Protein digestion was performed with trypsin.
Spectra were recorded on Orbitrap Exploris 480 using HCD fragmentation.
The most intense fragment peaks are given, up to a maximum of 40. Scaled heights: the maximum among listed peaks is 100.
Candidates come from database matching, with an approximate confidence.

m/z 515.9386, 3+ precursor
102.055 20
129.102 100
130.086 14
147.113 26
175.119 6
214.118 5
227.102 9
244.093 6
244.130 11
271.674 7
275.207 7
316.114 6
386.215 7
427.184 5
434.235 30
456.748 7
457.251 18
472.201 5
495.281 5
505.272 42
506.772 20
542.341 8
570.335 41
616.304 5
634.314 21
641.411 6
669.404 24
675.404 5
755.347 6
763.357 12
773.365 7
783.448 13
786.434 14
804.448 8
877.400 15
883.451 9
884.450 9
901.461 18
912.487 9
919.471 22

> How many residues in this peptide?
14 residues.

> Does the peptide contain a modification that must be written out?
The answer is no.

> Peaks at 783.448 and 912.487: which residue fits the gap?
Gap: 129.039 | Match: glutamate (E) | Residue mass: 129.043

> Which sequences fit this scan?
TRQAIVNEEAGTTR (0.99)

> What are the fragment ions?
505.272: y5; 570.335: b5; 434.235: y4; 669.404: b6; 634.314: y6; 102.055: imm E; 457.251: b4; 877.400: y8; 783.448: b7; 763.357: y7; 912.487: b8; 542.341: a5; 456.748: b8 2+; 386.215: b3; 244.093: internal NE; 641.411: a6; 175.119: y1; 472.201: internal VNEE; 214.118: internal VN; 616.304: y6-H2O

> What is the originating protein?
GTPase Der (der, Q8A135, Bacteroides thetaiotaomicron), residues 25 to 38; the same sequence is also encoded elsewhere (other genes: 4).

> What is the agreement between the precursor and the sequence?
+2.1 ppm, based on a calculated m/z of 515.9375.